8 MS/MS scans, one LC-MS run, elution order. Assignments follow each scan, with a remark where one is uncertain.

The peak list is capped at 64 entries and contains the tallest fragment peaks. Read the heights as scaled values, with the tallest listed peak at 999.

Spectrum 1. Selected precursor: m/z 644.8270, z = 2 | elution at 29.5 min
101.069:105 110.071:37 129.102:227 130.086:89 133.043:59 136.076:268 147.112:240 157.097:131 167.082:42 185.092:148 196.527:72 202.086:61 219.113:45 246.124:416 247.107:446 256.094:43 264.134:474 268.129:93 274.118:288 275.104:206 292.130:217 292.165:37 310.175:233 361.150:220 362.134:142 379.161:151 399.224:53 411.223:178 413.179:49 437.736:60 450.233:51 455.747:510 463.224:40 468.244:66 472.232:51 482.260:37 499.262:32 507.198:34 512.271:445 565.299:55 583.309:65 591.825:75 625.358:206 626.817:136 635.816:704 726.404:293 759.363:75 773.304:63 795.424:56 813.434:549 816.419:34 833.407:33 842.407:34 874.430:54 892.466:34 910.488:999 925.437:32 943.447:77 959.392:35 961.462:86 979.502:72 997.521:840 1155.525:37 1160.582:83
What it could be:
* QYSPSTITTYK (secure)
Annotated peaks:
y1: 147.112
y2: 310.175
y3: 411.223
y4: 512.271
y5: 625.358
y6: 726.404
y7: 813.434
y8: 910.488
y8++: 455.747
y9: 997.521
y9++: 499.262
y10: 1160.582
b2: 292.130
b3: 379.161
y1-H2O: 129.102
y1-NH3: 130.086
y2-H2O: 292.165
y7-H2O: 795.424
y9-H2O: 979.502
b2-H2O: 274.118
b2-NH3: 275.104
b3-H2O: 361.150
b3-NH3: 362.134
b7-H2O: 759.363
b9-H2O: 961.462
a1: 101.069
a2: 264.134
prec-H2O++: 635.816
internal SP-CO: 157.097
internal SP-H2O: 167.082
internal SP: 185.092
internal PSTI: 399.224
immonium Y: 136.076

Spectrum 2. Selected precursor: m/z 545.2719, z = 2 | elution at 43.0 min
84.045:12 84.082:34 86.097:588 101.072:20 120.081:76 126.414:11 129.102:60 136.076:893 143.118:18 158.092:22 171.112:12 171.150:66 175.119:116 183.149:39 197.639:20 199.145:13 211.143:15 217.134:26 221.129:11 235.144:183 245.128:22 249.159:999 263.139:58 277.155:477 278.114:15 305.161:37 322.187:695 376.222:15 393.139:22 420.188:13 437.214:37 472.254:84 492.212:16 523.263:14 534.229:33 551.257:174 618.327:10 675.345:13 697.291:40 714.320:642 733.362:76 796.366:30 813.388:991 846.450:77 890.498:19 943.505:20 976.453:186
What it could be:
* LYVYNDFR (secure)
Annotated peaks:
y1: 175.119
y2: 322.187
y3: 437.214
y4: 551.257
y5: 714.320
y6: 813.388
y7: 976.453
b2: 277.155
b3: 376.222
y1-NH3: 158.092
y2-NH3: 305.161
y3-NH3: 420.188
y4-NH3: 534.229
y5-NH3: 697.291
y6-NH3: 796.366
a2: 249.159
internal YV-CO: 235.144
internal YV: 263.139
internal YN: 278.114
internal YND: 393.139
internal VYND: 492.212
immonium L/I: 86.097
immonium F: 120.081
immonium Y: 136.076

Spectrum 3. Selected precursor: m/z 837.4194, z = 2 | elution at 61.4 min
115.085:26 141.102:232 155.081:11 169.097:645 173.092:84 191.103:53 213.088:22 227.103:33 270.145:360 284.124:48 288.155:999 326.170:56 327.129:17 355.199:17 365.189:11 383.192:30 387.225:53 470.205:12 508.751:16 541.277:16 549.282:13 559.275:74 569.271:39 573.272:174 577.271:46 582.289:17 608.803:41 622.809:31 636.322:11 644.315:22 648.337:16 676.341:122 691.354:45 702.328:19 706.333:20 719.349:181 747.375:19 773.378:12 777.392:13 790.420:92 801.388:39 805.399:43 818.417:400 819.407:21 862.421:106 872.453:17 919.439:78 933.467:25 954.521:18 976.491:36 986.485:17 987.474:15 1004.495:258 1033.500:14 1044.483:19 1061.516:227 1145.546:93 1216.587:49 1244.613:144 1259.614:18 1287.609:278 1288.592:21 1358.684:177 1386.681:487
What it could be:
* AAPDNLHVWGPEVPAT (secure)
Annotated peaks:
y2: 191.103
y3: 288.155
y4: 387.225
b6: 582.289
b7: 719.349
b8: 818.417
b9: 1004.495
b10: 1061.516
b12: 1287.609
b12++: 644.315
b13: 1386.681
y2-H2O: 173.092
y3-H2O: 270.145
b7-NH3: 702.328
b8-NH3: 801.388
b9-H2O: 986.485
b9-NH3: 987.474
b10-NH3: 1044.483
a2: 115.085
a7: 691.354
a8: 790.420
a12: 1259.614
a13: 1358.684
internal AP-CO: 141.102
internal GP: 155.081
internal AP: 169.097
internal PD: 213.088
internal PE: 227.103
internal APD: 284.124
internal PEV: 326.170
internal PDN: 327.129
internal GPEV: 383.192
internal WGPE: 470.205
internal PDNLH: 577.271
internal PDNLHV: 676.341

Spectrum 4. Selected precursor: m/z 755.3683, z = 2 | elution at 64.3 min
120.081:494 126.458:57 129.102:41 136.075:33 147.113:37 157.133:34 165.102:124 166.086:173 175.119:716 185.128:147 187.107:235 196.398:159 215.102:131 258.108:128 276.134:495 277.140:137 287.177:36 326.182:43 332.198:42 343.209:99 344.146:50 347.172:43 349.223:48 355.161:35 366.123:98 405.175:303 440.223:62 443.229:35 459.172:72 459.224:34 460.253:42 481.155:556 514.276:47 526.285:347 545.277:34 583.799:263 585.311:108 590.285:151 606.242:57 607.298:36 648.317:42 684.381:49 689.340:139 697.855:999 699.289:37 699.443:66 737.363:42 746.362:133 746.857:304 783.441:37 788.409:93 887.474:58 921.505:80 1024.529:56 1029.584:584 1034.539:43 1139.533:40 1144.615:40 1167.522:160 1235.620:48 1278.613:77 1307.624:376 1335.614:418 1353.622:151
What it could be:
* DVEDFVVVAGNPAR with a sodium ion in place of a proton (+21.982 Da) (unlocalised) (probable)
Annotated peaks:
y1: 175.119
y3: 343.209
y5: 514.276
y6: 585.311
y7: 684.381
y8: 783.441
y10: 1029.584
y11: 1144.615
y12++: 648.317
y13++: 697.855
b2: 215.102
b3: 366.123
b4: 481.155
b11: 1167.522
b13: 1335.614
y3-NH3: 326.182
y4-NH3: 440.223
y12-NH3: 1278.613
y13-NH3++: 689.340
a2: 187.107
a11: 1139.533
a13: 1307.624
prec-H2O++: 746.362
prec-NH3++: 746.857
immonium F: 120.081

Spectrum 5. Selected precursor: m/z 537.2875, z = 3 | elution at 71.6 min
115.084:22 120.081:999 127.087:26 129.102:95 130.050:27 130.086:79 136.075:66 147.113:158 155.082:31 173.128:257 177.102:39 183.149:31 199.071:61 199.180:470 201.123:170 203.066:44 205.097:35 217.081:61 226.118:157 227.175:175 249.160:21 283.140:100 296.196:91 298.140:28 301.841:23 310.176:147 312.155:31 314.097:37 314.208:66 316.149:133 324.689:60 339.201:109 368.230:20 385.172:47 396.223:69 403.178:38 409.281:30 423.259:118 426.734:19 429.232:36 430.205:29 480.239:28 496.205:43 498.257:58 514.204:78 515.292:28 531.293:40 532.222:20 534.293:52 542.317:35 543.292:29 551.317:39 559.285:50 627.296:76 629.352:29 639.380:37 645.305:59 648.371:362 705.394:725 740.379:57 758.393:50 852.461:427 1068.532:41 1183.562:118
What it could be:
* LISLDSEFGPQLYK (secure)
Annotated peaks:
y1: 147.113
y2: 310.176
y3: 423.259
y4: 551.317
y5: 648.371
y5++: 324.689
y6: 705.394
y7: 852.461
y7++: 426.734
y9: 1068.532
y10: 1183.562
b2: 227.175
b3: 314.208
b5: 542.317
b6: 629.352
b7: 758.393
y1-H2O: 129.102
y1-NH3: 130.086
y4-NH3: 534.293
b3-H2O: 296.196
b4-H2O: 409.281
b7-H2O: 740.379
a2: 199.180
internal GP-CO: 127.087
internal GP: 155.082
internal IS-CO: 173.128
internal FG-CO: 177.102
internal SE-H2O: 199.071
internal IS: 201.123
internal DS: 203.066
internal FG: 205.097
internal SE: 217.081
internal PQ: 226.118
internal GPQ: 283.140
internal SLD-H2O: 298.140
internal SLD: 316.149
internal PQL: 339.201
internal GPQL: 396.223
internal ISLD: 429.232
internal FGPQ: 430.205
immonium F: 120.081
immonium Y: 136.075

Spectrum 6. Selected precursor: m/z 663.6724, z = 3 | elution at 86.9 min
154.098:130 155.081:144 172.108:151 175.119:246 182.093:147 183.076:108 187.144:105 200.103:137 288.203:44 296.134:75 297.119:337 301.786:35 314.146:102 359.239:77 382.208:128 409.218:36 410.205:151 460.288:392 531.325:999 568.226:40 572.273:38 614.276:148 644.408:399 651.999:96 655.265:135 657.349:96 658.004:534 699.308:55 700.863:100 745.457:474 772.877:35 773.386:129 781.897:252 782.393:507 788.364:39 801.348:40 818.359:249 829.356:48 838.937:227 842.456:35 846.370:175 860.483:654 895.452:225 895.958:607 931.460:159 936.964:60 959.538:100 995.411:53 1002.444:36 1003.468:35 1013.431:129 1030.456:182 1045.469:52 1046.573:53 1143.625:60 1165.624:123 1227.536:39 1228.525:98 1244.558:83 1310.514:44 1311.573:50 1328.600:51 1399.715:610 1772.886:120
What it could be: unassigned

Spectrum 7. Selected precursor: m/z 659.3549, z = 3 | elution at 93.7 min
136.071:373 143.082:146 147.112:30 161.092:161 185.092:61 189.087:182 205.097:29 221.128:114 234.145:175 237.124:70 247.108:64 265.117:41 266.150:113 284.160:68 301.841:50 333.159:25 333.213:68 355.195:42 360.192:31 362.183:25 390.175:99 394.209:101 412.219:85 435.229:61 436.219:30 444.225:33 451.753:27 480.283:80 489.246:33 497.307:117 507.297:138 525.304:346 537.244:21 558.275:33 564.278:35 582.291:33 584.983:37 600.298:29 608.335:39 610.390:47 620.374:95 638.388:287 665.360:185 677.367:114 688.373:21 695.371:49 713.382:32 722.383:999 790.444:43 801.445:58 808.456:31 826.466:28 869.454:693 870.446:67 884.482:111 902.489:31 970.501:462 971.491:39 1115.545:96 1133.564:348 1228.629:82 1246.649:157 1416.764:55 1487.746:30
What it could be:
* LQAMRETVVANPGTVNFK picked at isotope +1 (uncertain)
Annotated peaks:
y1: 147.112
y4: 507.297
y5: 608.335
y6: 665.360
y13++: 688.373
b4: 444.225

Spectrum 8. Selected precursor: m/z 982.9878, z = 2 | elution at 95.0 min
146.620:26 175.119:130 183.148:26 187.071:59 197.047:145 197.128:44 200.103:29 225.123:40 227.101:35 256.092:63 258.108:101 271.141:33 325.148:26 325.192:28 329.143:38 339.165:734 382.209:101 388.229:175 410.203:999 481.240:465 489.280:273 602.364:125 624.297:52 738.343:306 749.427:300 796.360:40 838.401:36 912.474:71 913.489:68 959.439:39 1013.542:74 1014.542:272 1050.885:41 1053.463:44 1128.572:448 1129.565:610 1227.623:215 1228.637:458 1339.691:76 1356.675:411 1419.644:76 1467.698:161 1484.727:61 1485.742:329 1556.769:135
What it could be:
* (pyro)-EINAAQEVDTYFITGGVR (favoured)
Annotated peaks:
y1: 175.119
y4: 388.229
y5: 489.280
y6: 602.364
y7: 749.427
y9: 1013.542
y10: 1128.572
y11: 1227.623
y12: 1356.675
y13: 1484.727
b2: 225.123
b3: 339.165
b4: 410.203
b5: 481.240
b7: 738.343
y13-NH3: 1467.698
a2: 197.128
a4: 382.209
internal AQ: 200.103
internal QE: 258.108
internal AAQ: 271.141
internal AQE: 329.143

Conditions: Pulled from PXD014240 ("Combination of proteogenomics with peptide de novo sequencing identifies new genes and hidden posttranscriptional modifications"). The sample was taken from Sordaria macrospora. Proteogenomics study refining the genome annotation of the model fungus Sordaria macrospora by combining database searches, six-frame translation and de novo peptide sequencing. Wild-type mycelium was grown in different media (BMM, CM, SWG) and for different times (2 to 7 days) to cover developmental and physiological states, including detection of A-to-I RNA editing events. Digestion of the proteins employed trypsin.